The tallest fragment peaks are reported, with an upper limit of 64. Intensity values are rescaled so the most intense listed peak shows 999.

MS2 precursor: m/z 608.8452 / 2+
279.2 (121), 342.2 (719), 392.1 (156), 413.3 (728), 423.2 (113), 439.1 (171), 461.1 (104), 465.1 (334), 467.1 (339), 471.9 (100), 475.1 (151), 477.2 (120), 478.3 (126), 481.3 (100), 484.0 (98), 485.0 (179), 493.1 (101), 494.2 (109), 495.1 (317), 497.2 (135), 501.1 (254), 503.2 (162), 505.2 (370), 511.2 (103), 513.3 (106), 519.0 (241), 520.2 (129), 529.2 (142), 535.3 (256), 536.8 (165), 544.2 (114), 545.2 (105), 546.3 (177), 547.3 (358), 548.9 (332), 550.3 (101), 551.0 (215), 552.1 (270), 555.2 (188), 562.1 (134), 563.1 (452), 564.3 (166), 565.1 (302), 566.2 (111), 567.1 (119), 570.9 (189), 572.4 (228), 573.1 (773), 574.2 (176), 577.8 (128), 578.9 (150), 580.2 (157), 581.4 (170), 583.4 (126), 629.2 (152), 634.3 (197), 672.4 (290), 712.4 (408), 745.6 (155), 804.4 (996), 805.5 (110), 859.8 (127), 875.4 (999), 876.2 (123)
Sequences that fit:
1) DYLIEGLAPLL (very high)
Modified residues: none
Chemical formula: C58H93N11O17
Calculated mass: 1215.6751 Da
Matched intensity: 33%
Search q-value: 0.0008
Protein match: 6-phosphogluconate dehydrogenase, decarboxylating (SPBC660.16, P78812)
Position in protein: 85-95
Species: Schizosaccharomyces pombe
Peptide ends: one end was not made by the enzyme
Order not shown by the fragments: D1-L3, G6-L7, P9-L11
Identified fragments: 342.2 [y3+]; 392.1 [b3+]; 413.3 [y4+]; 477.2 [a4+]; 505.2 [b4+]; 583.4 [y6+]; 634.3 [b5+]; 712.4 [y7+]; 804.4 [b7+]; 805.5 [b7+ M+1]; 875.4 [b8+]

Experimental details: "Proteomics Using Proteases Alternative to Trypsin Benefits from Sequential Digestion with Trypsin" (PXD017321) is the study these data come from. organism=Schizosaccharomyces pombe OY26. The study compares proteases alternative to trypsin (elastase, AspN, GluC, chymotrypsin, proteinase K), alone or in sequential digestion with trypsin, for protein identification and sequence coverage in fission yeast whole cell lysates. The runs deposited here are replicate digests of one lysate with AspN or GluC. Sample conditions: strain: oy26; material: whole cell lysate; extract: in-gel digest with AspN. The digest was prepared with Asp-N. Mass spectrometer LTQ Orbitrap Elite, fragmentation CID. Fragments were measured at unit resolution, so match them within 0.5 m/z.